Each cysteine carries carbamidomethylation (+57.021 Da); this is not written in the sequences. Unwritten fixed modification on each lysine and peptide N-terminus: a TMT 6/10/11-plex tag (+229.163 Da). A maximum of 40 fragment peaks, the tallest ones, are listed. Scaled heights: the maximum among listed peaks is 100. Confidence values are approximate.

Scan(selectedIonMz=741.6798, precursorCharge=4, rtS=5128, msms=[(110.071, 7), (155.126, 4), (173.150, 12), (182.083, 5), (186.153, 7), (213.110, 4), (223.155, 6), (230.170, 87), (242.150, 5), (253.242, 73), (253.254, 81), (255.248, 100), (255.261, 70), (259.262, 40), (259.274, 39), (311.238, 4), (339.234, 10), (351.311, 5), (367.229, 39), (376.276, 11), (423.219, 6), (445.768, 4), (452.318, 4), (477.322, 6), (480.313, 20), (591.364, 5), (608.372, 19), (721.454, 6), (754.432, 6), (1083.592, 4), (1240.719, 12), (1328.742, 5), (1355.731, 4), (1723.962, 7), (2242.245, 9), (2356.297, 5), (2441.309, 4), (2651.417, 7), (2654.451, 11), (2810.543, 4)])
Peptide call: HIQLSGSAVEKDKEYNTK
Chance of being right: 0.99
Mods: only the fixed ones | Calculated mass: 2962.6899 Da | Error: +0.1 ppm | Intensity explained: 33% | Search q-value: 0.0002 | Protein match: Vitellogenin domain-containing protein (MGAL_10B068583, A0A8B6DJL7) | Protein's organism: Mytilus galloprovincialis | Measured neutral mass: 2962.690 Da
Peak assignments:
110.071 immonium H
230.170 tag ion
339.234 a1
367.229 b1
376.276 y1
452.318 a2
477.322 y2
480.313 b2
591.364 y3
608.372 b3
721.454 b4
754.432 y4
1240.719 y6
1355.731 y7
1723.962 b12
2356.297 y15

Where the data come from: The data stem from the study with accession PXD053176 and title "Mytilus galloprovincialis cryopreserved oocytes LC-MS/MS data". The sample was taken from Mytilus galloprovincialis. Cleavage enzyme: trypsin. Instrument: LTQ Orbitrap Elite.